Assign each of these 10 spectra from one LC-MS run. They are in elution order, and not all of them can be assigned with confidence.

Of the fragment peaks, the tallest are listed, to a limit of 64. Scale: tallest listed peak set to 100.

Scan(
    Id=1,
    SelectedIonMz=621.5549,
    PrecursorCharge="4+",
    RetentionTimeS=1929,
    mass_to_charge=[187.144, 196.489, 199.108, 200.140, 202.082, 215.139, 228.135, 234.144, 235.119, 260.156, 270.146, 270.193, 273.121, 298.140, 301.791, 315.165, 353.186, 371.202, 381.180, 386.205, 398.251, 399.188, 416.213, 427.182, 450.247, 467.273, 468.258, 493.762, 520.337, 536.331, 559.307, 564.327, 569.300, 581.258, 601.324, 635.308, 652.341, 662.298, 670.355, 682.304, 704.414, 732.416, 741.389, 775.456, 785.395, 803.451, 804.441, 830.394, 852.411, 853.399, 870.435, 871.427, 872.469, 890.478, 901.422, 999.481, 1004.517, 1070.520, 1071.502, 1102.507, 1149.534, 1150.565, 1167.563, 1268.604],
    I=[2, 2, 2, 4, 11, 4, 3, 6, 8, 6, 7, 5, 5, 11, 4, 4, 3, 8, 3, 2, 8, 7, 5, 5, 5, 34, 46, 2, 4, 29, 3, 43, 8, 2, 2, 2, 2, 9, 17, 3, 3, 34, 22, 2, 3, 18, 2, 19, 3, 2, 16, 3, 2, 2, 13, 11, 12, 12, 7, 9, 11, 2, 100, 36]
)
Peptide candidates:
  RLQS(ph)PPAASNITPAEEATTPHSK | firm, 98%
Measured neutral mass: 2482.190 Da
Ion assignments: 187.144 internal IT-CO, 199.108 internal TP, 200.140 internal NI-CO, 202.082 internal SN, 215.139 internal IT, 228.135 internal NI, 234.144 y_2, 235.119 internal PH, 270.146 internal TPA, 270.193 b_2, 273.121 internal ASN, 298.140 internal PAE, 315.165 internal SNI, 353.186 y_3-H2O, 371.202 y_3, 386.205 internal ASNI, 398.251 b_3, 399.188 internal TPAE, 416.213 internal SNIT, 427.182 internal PAEE, 450.247 y_4-H2O, 467.273 b_4-H3PO4, 468.258 y_4, 559.307 b_11-H3PO4++, 564.327 b_5-H3PO4, 569.300 y_5, 652.341 y_6-H2O, 662.298 b_5, 670.355 y_6, 732.416 b_7-H3PO4, 741.389 y_7, 803.451 b_8-H3PO4, 830.394 b_7, 852.411 y_8-H2O, 853.399 y_8-NH3, 870.435 y_8, 890.478 b_9-H3PO4, 901.422 b_8, 999.481 y_9, 1004.517 b_10-H3PO4, 1070.520 y_10, 1102.507 b_10, 1149.534 y_11-H2O, 1167.563 y_11, 1268.604 y_12

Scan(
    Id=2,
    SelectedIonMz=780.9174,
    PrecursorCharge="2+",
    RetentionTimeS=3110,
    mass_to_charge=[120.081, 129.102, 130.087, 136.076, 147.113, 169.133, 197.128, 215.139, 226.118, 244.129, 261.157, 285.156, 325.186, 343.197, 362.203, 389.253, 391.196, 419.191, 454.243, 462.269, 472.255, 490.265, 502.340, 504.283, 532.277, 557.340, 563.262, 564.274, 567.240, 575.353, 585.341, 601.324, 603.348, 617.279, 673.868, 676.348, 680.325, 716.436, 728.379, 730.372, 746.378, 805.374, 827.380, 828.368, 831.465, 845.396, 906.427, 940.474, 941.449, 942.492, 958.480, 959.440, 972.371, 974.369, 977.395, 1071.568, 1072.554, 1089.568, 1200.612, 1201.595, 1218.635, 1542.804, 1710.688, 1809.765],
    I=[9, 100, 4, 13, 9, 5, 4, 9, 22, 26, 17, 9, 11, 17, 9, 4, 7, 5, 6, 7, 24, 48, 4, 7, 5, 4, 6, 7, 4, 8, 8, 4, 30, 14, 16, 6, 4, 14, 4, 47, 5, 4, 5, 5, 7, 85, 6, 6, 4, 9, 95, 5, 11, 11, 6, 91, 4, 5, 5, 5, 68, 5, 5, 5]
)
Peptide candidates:
  VDKFLIDLD(-h2o)GTTNK | fair, 75%
  VDKFLIDLDGT(-h2o)TNK | speculative, 10%
  something unlisted | speculative, 15%
Measured neutral mass: 1559.820 Da
Ion assignments for the leading candidate: 120.081 immonium F, 129.102 y_1-H2O, 130.087 y_1-NH3, 147.113 y_1, 244.129 y_2-NH3, 261.157 y_2, 325.186 b_3-H2O, 343.197 b_3, 362.203 y_3, 389.253 internal KFL, 391.196 internal DKF, 462.269 a_4, 472.255 b_4-H2O, 490.265 b_4, 502.340 internal KFLI, 504.283 internal DKFL, 575.353 a_5, 585.341 b_5-H2O, 603.348 b_5, 673.868 y_12++, 716.436 b_6, 730.372 y_7, 828.368 y_8-NH3, 831.465 b_7, 845.396 y_8, 940.474 y_9-H2O, 941.449 y_9-NH3, 958.480 y_9, 1071.568 y_10, 1218.635 y_11

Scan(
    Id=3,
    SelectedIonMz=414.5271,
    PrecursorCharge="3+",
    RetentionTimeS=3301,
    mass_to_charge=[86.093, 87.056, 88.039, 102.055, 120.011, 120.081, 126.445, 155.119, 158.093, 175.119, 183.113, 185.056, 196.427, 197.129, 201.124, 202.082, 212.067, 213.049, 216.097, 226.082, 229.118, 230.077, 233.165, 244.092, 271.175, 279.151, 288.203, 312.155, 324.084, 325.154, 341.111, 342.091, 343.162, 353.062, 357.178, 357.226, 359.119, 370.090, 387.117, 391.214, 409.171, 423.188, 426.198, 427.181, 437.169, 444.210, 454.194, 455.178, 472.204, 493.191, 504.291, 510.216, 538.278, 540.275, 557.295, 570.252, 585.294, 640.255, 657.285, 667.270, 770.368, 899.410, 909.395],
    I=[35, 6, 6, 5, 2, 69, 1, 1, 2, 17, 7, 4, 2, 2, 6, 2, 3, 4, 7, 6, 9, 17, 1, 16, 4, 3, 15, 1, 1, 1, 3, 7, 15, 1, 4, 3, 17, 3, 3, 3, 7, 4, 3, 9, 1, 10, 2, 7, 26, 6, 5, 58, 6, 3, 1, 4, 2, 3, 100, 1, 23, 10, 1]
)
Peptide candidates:
  LDNEIFC(cys)IR | good, 90%
Measured neutral mass: 1240.559 Da
Ion assignments: 87.056 immonium N, 88.039 immonium D, 102.055 immonium E, 120.081 immonium F, 158.093 y_1-NH3, 175.119 y_1, 201.124 a_2, 202.082 internal DN-CO, 216.097 internal NE-CO, 226.082 internal NE-H2O, 229.118 b_2, 230.077 internal DN, 244.092 internal NE, 271.175 y_2-NH3, 288.203 y_2, 325.154 b_3-H2O, 341.111 internal DNE-H2O, 342.091 internal FC(cys)-CO, 343.162 b_3, 357.178 internal NEI, 359.119 internal DNE, 370.090 internal FC(cys), 444.210 a_4, 454.194 b_4-H2O, 455.178 b_4-NH3, 472.204 b_4, 493.191 y_3-NH3, 510.216 y_3, 640.255 y_4-NH3, 657.285 y_4, 770.368 y_5, 899.410 y_6

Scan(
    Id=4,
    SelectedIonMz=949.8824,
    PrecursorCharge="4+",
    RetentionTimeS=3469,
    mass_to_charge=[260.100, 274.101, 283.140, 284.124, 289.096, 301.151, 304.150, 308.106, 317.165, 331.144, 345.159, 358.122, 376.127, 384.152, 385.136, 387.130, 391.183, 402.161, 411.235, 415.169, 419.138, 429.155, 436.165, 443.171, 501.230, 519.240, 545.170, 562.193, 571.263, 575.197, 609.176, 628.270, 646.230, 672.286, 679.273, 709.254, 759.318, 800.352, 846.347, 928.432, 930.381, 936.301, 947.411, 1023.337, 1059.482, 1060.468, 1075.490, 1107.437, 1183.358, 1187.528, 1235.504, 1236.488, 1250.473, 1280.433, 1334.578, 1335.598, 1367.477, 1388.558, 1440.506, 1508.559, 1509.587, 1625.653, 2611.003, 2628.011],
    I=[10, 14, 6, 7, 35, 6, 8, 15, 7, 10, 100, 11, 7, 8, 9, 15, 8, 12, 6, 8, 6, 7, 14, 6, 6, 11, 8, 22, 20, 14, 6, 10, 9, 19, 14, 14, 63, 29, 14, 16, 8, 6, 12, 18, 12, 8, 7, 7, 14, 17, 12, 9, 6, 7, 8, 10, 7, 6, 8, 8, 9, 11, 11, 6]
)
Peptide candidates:
  AIC(cam)PEGMSC(cam)C(cam)NSSC(cam)GIC(cam)VKPGGAC(cam)TQQFC(cam)QSADV | good, 90%
Measured neutral mass: 3795.500 Da
Peptide ends: one end was not made by the enzyme
Ion assignments: 274.101 internal SAD, 283.140 internal PGGA, 284.124 internal PEG, 289.096 internal GAC(cam), 304.150 y_3, 317.165 a_3, 331.144 internal C(cam)GI, 345.159 b_3, 376.127 internal C(cam)QS, 387.130 internal C(cam)PE, 391.183 y_4, 402.161 internal QSAD, 436.165 internal QFC(cam), 443.171 internal PGGAC(cam), 501.230 y_5-H2O, 519.240 y_5, 571.263 b_5, 628.270 b_6, 679.273 y_6, 759.318 b_7, 846.347 b_8, 1280.433 b_11, 1367.477 b_12, 1625.653 y_15

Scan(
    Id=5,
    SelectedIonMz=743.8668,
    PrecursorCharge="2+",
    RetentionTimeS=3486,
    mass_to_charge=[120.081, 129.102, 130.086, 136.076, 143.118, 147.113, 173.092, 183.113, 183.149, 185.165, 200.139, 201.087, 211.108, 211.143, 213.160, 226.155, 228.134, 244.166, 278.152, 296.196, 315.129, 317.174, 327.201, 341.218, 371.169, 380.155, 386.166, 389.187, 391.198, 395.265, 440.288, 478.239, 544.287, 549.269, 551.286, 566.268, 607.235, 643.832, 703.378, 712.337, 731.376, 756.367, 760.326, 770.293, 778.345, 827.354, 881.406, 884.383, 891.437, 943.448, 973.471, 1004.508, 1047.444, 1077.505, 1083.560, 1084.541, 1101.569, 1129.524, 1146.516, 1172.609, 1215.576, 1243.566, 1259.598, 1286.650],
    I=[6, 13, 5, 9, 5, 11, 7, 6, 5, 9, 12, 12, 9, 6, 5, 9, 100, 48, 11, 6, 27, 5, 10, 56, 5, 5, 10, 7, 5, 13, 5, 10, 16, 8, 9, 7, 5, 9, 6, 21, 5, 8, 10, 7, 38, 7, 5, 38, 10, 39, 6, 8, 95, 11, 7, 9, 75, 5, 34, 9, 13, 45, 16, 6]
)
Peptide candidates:
  AENAPIIPDWNPK, carrying a sodium ion in place of a proton (+21.982 Da) at an undetermined site | good, 90%
Measured neutral mass: 1485.719 Da
Ion assignments: 129.102 y_1-H2O, 130.086 y_1-NH3, 147.113 y_1, 173.092 a_2, 201.087 b_2, 226.155 y_2-H2O, 244.166 y_2, 315.129 b_3, 386.166 b_4, 395.265 internal APII, 544.287 y_4, 551.286 y_9++, 643.832 y_11++, 760.326 y_6-H2O, 778.345 y_6, 891.437 y_7, 943.448 b_9, 1004.508 y_8, 1083.560 y_9-H2O, 1084.541 y_9-NH3, 1101.569 y_9, 1129.524 b_10, 1172.609 y_10, 1215.576 a_11, 1243.566 b_11, 1286.650 y_11

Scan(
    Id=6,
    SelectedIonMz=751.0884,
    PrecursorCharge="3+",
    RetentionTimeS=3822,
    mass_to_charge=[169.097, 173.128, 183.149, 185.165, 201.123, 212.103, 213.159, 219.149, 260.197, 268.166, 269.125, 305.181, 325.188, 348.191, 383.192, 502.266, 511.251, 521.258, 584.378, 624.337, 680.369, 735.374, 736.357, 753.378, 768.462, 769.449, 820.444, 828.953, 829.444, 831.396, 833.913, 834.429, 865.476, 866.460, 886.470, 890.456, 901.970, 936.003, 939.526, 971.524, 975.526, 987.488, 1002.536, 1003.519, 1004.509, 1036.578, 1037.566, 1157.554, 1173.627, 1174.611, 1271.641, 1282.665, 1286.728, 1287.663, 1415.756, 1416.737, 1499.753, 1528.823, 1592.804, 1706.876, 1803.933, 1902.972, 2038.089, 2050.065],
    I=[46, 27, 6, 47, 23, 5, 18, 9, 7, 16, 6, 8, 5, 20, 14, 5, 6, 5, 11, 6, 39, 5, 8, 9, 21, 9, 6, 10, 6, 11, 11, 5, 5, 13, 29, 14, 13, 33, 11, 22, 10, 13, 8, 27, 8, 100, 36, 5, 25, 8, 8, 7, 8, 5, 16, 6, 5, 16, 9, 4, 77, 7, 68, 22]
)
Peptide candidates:
  IVPAVN(deam)QIELHPGNPSPNLLK | good, 85%
  IVPAVNQ(deam)IELHPGNPSPNLLK | speculative, 15%
Measured neutral mass: 2250.243 Da
Ion assignments for the leading candidate: 185.165 a_2, 213.159 b_2, 260.197 y_2, 268.166 internal VPA, 269.125 internal PGN, 325.188 internal PNL, 383.192 internal PAVN(deam), 511.251 internal PAVN(deam)Q, 584.378 y_5, 624.337 internal PAVN(deam)QI, 680.369 y_19+++, 768.462 y_7, 820.444 y_15-NH3++, 828.953 y_15++, 834.429 b_16++, 865.476 y_8-NH3, 886.470 y_16++, 936.003 y_17++, 939.526 y_9, 971.524 y_18++, 1036.578 y_10, 1173.627 y_11, 1286.728 y_12, 1415.756 y_13

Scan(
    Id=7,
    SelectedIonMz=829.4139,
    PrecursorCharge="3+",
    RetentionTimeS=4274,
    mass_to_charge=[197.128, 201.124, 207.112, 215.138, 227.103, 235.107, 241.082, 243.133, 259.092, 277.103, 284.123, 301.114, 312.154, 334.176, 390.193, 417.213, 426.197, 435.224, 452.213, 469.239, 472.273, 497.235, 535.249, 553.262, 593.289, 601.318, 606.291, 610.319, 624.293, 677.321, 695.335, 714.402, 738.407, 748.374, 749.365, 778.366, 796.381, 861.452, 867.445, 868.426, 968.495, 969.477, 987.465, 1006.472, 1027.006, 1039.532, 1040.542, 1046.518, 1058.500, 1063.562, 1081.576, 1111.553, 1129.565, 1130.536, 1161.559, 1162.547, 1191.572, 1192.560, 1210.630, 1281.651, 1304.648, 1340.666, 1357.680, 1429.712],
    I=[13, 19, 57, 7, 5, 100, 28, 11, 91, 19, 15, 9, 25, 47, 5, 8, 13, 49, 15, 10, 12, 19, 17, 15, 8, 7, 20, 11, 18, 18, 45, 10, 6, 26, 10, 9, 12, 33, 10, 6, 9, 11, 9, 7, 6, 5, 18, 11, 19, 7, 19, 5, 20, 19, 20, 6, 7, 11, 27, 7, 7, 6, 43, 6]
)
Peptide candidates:
  AYVTPEGPATAAPVN(deam)NALKETLEE | good, 85%
  AYVTPEGPATAAPVNN(deam)ALKETLEE | speculative, 15%
Measured neutral mass: 2485.220 Da
Ion assignments for the leading candidate: 197.128 internal PV, 201.124 internal VT, 207.112 a_2, 215.138 internal TL, 227.103 internal PE, 235.107 b_2, 243.133 internal LE, 259.092 y_2-H2O, 277.103 y_2, 284.123 internal PEG, 301.114 internal N(deam)NA, 312.154 internal PVN(deam), 334.176 b_3, 390.193 y_3, 417.213 b_4-H2O, 426.197 internal PVN(deam)N, 435.224 b_4, 452.213 internal PEGPA, 472.273 internal LKET, 497.235 internal PVN(deam)NA, 553.262 internal PEGPAT, 610.319 internal PVN(deam)NAL, 748.374 y_6, 861.452 y_7, 868.426 b_9-H2O, 969.477 b_10-H2O, 987.465 b_10, 1046.518 y_9, 1058.500 b_11, 1111.553 b_12-H2O, 1129.565 b_12, 1161.559 y_10, 1340.666 y_12-NH3, 1357.680 y_12

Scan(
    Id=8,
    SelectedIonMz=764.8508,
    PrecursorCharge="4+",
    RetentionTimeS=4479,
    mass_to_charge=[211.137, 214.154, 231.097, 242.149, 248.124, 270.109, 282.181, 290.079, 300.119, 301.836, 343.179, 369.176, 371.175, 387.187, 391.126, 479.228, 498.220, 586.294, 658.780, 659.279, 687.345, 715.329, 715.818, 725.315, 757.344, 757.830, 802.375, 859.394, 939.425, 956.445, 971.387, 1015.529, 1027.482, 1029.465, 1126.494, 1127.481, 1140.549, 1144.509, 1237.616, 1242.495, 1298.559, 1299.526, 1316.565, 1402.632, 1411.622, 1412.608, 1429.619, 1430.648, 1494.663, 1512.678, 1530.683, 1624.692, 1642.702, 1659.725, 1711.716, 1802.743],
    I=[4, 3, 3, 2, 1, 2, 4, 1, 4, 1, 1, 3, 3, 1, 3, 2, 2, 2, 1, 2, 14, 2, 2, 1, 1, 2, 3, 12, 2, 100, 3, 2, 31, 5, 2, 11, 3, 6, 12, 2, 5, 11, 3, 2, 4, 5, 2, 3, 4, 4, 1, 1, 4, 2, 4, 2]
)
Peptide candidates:
  QLESFHMDGVN(deam)GITEC(cam)PIAPGDTFTYR | good, 95%
Measured neutral mass: 3055.374 Da
Ion assignments: 214.154 a_2, 231.097 internal TE, 242.149 b_2, 270.109 internal PGD, 282.181 internal PIA, 290.079 internal EC(cam), 371.175 internal C(cam)PI, 387.187 internal N(deam)GIT, 391.126 internal TEC(cam), 586.294 y_4, 658.780 b_12++, 659.279 b_12++ isotope, 687.345 y_5, 715.329 b_13++, 725.315 b_6-NH3, 802.375 y_6, 859.394 y_7, 939.425 y_8-NH3, 956.445 y_8, 971.387 b_8-NH3, 1027.482 y_9, 1126.494 b_10-H2O, 1127.481 b_10-NH3, 1140.549 y_10, 1144.509 b_10, 1237.616 y_11, 1242.495 b_11-NH3, 1298.559 b_12-H2O, 1299.526 b_12-NH3, 1316.565 b_12, 1411.622 b_13-H2O, 1412.608 b_13-NH3, 1429.619 b_13, 1512.678 b_14-H2O, 1530.683 b_14, 1642.702 b_15-NH3, 1659.725 b_15, 1802.743 b_16-NH3

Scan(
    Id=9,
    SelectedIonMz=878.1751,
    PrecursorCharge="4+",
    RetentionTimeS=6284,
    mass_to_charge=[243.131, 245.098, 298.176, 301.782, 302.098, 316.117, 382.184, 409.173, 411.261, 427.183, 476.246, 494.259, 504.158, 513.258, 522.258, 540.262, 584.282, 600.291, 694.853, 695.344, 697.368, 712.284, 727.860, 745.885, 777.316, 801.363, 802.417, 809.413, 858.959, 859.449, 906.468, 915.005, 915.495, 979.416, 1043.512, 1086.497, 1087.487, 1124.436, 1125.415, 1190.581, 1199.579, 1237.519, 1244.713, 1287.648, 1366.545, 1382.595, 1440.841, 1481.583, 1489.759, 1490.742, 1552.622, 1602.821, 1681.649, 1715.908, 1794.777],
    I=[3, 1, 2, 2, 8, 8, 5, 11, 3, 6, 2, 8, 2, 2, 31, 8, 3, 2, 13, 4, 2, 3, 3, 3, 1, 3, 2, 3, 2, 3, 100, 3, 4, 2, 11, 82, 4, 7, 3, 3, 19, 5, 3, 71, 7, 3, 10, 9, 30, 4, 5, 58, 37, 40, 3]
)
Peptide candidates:
  DGEN(deam)STFDKELEDAEIIITTPFHPGYLTAER | good, 95%
Measured neutral mass: 3508.671 Da
Ion assignments: 243.131 internal EL, 302.098 b_3, 382.184 internal PFH, 476.246 y_4, 504.158 b_5, 513.258 y_9-H2O++, 522.258 y_9++, 694.853 y_12++, 809.413 y_7, 906.468 y_8, 915.005 y_16++, 1043.512 y_9, 1124.436 b_10, 1190.581 y_10, 1237.519 b_11, 1287.648 y_11, 1366.545 b_12, 1481.583 b_13, 1489.759 y_13, 1552.622 b_14, 1602.821 y_14, 1681.649 b_15, 1715.908 y_15, 1794.777 b_16

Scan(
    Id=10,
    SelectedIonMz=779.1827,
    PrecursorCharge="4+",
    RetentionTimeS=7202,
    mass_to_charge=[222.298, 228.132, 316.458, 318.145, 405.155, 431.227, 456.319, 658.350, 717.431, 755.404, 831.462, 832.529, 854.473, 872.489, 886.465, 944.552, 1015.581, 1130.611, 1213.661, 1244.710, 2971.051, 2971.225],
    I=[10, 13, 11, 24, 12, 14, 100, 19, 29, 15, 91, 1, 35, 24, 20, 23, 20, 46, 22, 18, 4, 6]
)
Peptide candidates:
  EGKLPFTVVNGAPGYINLLDALNAW(kyn)PLVK | tentative, 40%
  something unlisted | tentative, 60%
Measured neutral mass: 3112.702 Da
Ion assignments: 228.132 internal IN, 318.145 internal PGY, 431.227 internal PGYI, 456.319 y_4, 658.350 internal PFTVVN, 717.431 y_6, 755.404 b_7-H2O, 831.462 y_7, 854.473 b_8-H2O, 872.489 b_8, 944.552 y_8, 1015.581 y_9, 1130.611 y_10, 1213.661 b_12

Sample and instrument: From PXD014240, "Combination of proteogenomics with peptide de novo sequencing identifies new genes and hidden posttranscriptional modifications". Sample: Sordaria macrospora. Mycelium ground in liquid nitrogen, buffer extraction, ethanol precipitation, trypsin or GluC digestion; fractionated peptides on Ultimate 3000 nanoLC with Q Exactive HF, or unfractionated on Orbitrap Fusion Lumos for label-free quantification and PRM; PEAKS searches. Conditions of this sample: strain: R19027 (wild type); genotype: wild type; genome: PRJNA391581; material: mycelium; time: 7 days; medium: BMM liquid medium; method: trypsin digestion, pH 8. The peptides result from digestion with trypsin.